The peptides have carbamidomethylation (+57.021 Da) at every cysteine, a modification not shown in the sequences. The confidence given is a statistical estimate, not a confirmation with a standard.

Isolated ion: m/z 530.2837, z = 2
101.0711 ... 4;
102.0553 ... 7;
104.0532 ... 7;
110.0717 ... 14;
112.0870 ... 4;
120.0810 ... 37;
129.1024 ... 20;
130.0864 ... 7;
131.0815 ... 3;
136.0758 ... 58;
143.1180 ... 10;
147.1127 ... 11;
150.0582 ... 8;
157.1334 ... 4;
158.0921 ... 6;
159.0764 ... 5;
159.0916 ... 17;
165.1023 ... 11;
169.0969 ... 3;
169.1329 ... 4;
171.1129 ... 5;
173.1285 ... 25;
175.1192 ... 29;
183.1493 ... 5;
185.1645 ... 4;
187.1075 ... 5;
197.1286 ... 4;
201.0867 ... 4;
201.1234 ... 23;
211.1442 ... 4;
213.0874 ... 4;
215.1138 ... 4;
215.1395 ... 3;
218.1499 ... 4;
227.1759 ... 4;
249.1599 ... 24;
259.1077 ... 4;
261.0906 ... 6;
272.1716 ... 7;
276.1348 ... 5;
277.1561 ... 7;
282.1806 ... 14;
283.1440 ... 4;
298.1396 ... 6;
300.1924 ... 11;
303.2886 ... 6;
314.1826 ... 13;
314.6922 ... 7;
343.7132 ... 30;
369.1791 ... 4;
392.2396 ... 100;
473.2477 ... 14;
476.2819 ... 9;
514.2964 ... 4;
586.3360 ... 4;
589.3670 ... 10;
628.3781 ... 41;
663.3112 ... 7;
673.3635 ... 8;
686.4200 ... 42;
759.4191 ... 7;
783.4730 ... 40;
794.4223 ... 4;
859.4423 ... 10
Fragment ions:
112.0870  Imm-R-NH3
158.0921  y(1)-NH3
159.0916  Imm-W
173.1285  a(2)
175.1192  y(1)
201.1234  b(2)
473.2477  y(4)
586.3360  y(5)
673.3635  y(6)
859.4423  y(7)
Putative peptide: SIWSLPNSR
Probability: 99%
Mods: none | Chemical formula: C47H74N14O14 | Precursor mass error: +1.8 ppm | Cleavages seen: 5 of 8 | From protein: Plexin-C1 (PLXNC1, O60486) | Protein positions: 1371-1379 | Protein's organism: Homo sapiens | Neutral mass: 1058.553 Da | Order not fixed by the main ion series: S1-I2, P6-S8
Another precursor seems to contribute: LYPPLSTIR (2+, m/z 530.31): b(2) 277.1561, y(4) 476.2819, y(5) 589.3670, y(6) 686.4200, y(7) 783.4730

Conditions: Sample source (organism): Homo sapiens. Recorded for this sample: material: brain tissue; clinical group: control. Proteins were proteolysed with trypsin. The instrument in this experiment was Q Exactive HF; ions were fragmented by HCD.